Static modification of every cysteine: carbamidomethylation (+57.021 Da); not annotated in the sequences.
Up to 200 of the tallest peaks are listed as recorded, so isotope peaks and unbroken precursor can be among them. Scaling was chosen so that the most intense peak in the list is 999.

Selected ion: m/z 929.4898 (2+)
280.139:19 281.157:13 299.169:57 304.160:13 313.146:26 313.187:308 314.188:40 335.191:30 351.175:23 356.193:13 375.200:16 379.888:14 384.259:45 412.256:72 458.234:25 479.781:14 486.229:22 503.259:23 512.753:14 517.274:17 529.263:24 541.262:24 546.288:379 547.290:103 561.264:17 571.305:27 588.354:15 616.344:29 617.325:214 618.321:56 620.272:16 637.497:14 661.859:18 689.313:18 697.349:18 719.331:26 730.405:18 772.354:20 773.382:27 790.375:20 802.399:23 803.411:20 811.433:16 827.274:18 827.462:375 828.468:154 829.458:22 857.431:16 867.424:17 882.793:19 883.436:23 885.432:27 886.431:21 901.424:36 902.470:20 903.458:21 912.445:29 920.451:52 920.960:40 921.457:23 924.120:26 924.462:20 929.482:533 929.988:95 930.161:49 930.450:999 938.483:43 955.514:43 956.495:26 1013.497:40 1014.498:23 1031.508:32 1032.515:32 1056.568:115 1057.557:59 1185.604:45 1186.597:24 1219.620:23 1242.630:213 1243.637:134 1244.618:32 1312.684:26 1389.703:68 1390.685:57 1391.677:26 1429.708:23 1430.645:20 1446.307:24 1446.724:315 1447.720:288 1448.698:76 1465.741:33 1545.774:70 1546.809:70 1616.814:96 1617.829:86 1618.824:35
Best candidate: IQAVGFGETQPIAPNSTK, 0.99
Chemical formula: C82H132N22O27
Calculated mass: 1856.9632 Da
Error: +1.0 ppm
Bonds covered: 13 of 17
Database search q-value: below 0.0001
Protein's organism: Myxococcus xanthus
Observed mass: 1856.965 Da
Order not fixed by the main ion series: I1-Q2, P14-N15, S16-K18
Peak identities: y3 at 335.19 | y5 at 546.29 | y6 at 617.33 | y7 at 730.41 | y8 at 827.46 | y9 at 955.51 | y10 at 1056.57 | y11 at 1185.60 | y12 at 1242.63 | y13 at 1389.70 | y14 at 1446.72 | y15 at 1545.77 | y15 2+ at 773.38 | y16 at 1616.81 | b3 at 313.19 | b4 at 412.26 | b6 at 616.34 | b8 at 802.40 | b9 at 903.46 | b10 at 1031.51 | b13 at 1312.68 | y5-NH3 at 529.26 | y9-NH3 at 938.48 | y14-NH3 at 1429.71 | b9-H2O at 885.43 | b10-H2O at 1013.50 | a4 at 384.26 | precursor 2+ at 929.48 | QAV internal at 299.17 | QAVG internal at 356.19 | AVGF internal at 375.20 | b3 M+1 at 314.19 | y5 M+1 at 547.29 | y8 M+1 at 828.47 | b9-H2O M+1 at 886.43 | precursor 2+ M+1 at 929.99 | b10-H2O M+1 at 1014.50 | b10 M+1 at 1032.52 | y12 M+1 at 1243.64 | y14 M+1 at 1447.72 | y16 M+1 at 1617.83 | y16 M+2 at 1618.82

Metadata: The sample derives from Myxococcus xanthus DK 1622. Experimental condition: strain: DK1622 background; material: cells. The proteins had been digested by trypsin. These are HCD spectra acquired on Orbitrap Exploris 480.